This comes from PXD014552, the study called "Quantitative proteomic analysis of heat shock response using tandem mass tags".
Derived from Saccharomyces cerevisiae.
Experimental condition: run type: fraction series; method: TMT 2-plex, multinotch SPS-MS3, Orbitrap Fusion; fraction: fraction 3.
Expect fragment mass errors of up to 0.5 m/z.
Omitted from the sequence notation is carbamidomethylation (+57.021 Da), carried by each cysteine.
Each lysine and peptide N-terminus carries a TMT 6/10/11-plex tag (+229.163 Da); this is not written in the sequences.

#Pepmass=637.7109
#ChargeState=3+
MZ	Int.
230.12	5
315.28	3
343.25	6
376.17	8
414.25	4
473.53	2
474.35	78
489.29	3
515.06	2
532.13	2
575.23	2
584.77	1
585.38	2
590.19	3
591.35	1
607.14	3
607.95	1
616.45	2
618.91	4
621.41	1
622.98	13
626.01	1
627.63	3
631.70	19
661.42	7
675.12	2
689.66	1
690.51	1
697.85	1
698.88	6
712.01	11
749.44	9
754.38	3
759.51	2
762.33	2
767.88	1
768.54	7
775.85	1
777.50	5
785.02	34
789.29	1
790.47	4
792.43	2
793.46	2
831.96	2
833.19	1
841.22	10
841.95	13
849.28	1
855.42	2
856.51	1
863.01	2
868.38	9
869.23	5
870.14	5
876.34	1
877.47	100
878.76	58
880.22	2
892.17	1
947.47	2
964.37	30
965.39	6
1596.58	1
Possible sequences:
1. LATCSSDKTIK, probability 99%
PTMs: only the fixed ones
Mass error: -0.3 ppm
Explained intensity: 33%
Bond coverage: 10 of 10
From protein: Protein transport protein SEC13 (SEC13, Q04491)
Residues: 24-34
Organism: Saccharomyces cerevisiae
Fragment ions:
- y10++, 785.02
- b7+, 964.37
- precursor-H2O+++, 631.70
- b9++, 712.01
- y9++, 749.44
- y1+, 376.17
- b10++, 768.54
- b8++, 661.42
- b1+, 343.25
- b7+ 13C, 965.39
- y8++, 698.88
- b2+, 414.25
- y7++, 618.91
- y2+, 489.29
- y3+, 590.19
- a1+, 315.28
- y5++, 532.13
- b3+, 515.06
- y6++, 575.23
- b5+, 762.33
- y3+ 13C, 591.35